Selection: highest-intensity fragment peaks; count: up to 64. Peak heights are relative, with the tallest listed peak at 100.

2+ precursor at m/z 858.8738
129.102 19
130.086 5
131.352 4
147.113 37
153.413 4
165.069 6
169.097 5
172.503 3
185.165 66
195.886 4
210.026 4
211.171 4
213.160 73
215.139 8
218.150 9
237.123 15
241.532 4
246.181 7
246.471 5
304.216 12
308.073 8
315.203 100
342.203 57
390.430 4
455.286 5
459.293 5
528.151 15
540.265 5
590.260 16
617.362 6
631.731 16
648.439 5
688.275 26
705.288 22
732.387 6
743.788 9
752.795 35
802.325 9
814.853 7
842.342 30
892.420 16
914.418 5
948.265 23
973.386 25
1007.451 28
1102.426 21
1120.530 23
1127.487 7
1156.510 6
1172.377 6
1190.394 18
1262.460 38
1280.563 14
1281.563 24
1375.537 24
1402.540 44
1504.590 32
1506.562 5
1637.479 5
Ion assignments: 147.113 [y1 +K], 218.150 [y2 +A], 315.203 [y3 +P], 590.260 [y5 +C[Carbamidomethyl]D], 705.288 [y6 +D], 842.342 [y7 +H], 973.386 [y8 +M], 1102.426 [y9 +E], 1262.460 [y10 +C[Carbamidomethyl]], 631.731 [y10++], 1375.537 [y11 +I], 688.275 [y11++], 1504.590 [y12 +E], 752.795 [y12++], 802.325 [y13++ +V], 213.160 [b2 +IV], 342.203 [b3 +E], 455.286 [b4 +I], 1127.487 [b9], 1402.540 [b11 +C[Carbamidomethyl]D], 129.102 [y1-H2O], 130.086 [y1-NH3], 743.788 [y12-H2O++], 185.165 [a2], 169.097 [PA internal], 528.151 [HDC[Carbamidomethyl]D internal]
Assignment: IVEIC[Carbamidomethyl]EMHDC[Carbamidomethyl]DPAK
Confidence: very strong, 99%
Formula: C70H113N19O25S3 | Theoretical neutral mass: 1715.7317 Da | Cleavages seen: 12 of 13 | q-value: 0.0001 | Protein match: Chromophore lyase CpcS/CpeS 2 (cpcS2, P73092) | Stretches of unproven order: C10-D11
Probably mixed in: M[Oxidation]C[Carbamidomethyl]QC[Carbamidomethyl]LDC[Carbamidomethyl]DASNVVK/2 at m/z 858.35, with 246.181 [y2], 308.073 [b2], 459.293 [y4], 617.362 [y6], 732.387 [y7], 892.420 [y8], 1007.451 [y9], 1120.530 [y10], 1280.563 [y11]

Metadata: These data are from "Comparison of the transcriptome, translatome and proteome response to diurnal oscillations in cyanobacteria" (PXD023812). Sample from Synechocystis sp. PCC 6803 substr. GT-I. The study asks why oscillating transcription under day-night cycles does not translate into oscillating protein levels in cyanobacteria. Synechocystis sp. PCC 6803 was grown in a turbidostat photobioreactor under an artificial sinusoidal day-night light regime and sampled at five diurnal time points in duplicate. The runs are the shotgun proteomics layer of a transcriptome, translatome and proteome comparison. Bead-beating lysis in 8 M urea/TEAB, DTT/CAA reduction-alkylation, Lys-C then trypsin digestion, C18 Sep-Pak cleanup; nanoLC on 50 cm C18 column, 90 min gradient, Q Exactive HF data-dependent Top 8 acquisition. Conditions of this sample: strain: PCC 6803 substrain GT-I; material: cells; medium: BG-11; setting: turbidostat photobioreactor, artificial day-night light regime, 7% CO2. Digested with trypsin. Mass spectrometer: Q Exactive HF. Fragmentation method: HCD.